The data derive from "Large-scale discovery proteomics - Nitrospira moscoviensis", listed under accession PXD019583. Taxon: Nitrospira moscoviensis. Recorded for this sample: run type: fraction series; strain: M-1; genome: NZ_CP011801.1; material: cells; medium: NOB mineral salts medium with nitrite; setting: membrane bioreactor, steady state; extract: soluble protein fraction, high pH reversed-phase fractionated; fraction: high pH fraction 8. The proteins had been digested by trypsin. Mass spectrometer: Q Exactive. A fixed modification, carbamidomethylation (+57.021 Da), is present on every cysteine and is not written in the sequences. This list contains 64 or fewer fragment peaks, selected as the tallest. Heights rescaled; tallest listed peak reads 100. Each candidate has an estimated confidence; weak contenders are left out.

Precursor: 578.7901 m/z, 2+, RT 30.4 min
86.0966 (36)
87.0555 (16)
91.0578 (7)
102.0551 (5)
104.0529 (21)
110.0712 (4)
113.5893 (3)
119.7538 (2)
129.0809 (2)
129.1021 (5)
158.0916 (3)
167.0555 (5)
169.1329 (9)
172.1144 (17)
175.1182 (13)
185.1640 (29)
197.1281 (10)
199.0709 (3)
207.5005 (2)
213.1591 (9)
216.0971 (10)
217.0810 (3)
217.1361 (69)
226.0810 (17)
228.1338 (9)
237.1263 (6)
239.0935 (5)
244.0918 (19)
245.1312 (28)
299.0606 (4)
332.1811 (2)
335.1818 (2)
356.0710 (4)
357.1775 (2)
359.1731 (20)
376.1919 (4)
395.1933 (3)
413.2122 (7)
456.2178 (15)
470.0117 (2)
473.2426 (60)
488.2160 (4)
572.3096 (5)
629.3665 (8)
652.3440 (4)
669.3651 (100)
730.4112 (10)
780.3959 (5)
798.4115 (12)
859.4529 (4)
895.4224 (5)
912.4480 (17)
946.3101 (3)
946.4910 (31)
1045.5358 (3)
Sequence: MLNEPVPGGSR
Assignment confidence: very strong
Modifications: none | Elemental formula: C48H81N15O16S | Monoisotopic mass: 1155.5706 Da | Matched intensity: 75% | Cleavages seen: 8 of 10 | Source protein: Putative Quinol-cytochrome c reductase, cytochrome b subunit (NITMOv2_0735, A0A0K2G872) | Location: 37-47 | Organism: Nitrospira moscoviensis
Fragment assignments: 175.1182 is y1 | 376.1919 is y4 | 473.2426 is y5 | 237.1263 is y5++ | 572.3096 is y6 | 669.3651 is y7 | 335.1818 is y7++ | 798.4115 is y8 | 912.4480 is y9 | 245.1312 is b2 | 359.1731 is b3 | 488.2160 is b4 | 895.4224 is b9 | 158.0916 is y1-NH3 | 456.2178 is y5-NH3 | 652.3440 is y7-NH3 | 780.3959 is y8-H2O | 217.1361 is a2 | 169.1329 is internal PV-CO | 197.1281 is internal PV | 216.0971 is internal NE-CO | 226.0810 is internal NE-H2O | 228.1338 is internal LN | 244.0918 is internal NE | 357.1775 is internal LNE | 86.0966 is immonium L/I | 87.0555 is immonium N | 102.0551 is immonium E | 104.0529 is immonium M